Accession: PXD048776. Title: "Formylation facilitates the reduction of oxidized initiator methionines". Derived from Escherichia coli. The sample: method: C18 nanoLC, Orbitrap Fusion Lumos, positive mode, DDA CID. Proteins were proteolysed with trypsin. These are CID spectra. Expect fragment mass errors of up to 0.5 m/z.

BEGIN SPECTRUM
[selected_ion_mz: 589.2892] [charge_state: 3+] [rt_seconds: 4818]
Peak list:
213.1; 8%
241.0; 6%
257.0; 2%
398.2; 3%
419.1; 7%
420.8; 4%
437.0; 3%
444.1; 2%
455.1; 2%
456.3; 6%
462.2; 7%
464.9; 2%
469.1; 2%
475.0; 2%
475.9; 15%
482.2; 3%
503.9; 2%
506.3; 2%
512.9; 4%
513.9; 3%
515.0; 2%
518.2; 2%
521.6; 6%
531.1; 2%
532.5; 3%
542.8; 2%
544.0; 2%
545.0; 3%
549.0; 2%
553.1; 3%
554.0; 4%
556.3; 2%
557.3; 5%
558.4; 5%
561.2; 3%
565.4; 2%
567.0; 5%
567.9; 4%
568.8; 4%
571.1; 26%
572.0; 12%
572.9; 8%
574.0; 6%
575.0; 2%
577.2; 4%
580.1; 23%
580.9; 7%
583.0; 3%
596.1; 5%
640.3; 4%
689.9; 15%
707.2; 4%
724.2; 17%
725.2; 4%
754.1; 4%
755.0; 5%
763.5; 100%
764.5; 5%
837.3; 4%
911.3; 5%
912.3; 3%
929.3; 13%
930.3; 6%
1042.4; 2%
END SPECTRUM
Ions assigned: y4 (482.2), y5 (596.1), y6 (724.2), y7 (837.3), y7^2 (419.1), y11^2 (640.3), y12^2 (689.9), y13^2 (763.5), b2 (241.0), b8 (929.3), b9 (1042.4), a2 (213.1), y6 isotope (725.2), b8 isotope (930.3)
Peptide call: (+26)-DVFVHFSAIQNDGYK (80%)